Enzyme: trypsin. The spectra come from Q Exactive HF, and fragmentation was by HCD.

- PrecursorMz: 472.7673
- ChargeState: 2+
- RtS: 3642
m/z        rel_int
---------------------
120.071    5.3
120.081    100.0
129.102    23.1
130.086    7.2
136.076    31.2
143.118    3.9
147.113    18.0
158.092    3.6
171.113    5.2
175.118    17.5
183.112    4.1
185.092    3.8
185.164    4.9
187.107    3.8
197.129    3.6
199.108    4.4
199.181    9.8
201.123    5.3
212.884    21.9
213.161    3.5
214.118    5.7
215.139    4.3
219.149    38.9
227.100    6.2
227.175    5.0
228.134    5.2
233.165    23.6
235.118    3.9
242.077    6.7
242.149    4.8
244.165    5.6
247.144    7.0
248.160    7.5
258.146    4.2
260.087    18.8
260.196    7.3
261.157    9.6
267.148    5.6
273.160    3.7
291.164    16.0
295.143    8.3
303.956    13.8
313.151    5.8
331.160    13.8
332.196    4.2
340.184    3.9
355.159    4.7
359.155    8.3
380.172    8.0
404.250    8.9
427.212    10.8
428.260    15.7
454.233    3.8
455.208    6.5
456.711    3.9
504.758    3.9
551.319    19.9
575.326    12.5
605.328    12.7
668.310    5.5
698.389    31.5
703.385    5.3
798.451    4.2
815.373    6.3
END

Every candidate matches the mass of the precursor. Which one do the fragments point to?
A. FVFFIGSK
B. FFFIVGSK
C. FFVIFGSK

(A)
Matched b and y ion counts: 6 for A, 3 for B and 4 for C.

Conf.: 99%
Matched peaks: immonium F at 120.081, a2 at 219.149, y6 at 698.389, y1-H2O at 129.102, y5 at 551.319, y1 at 147.113, y3 at 291.164, y4 at 404.250, y1-NH3 at 130.086, b2 at 247.144, internal-IGS at 258.146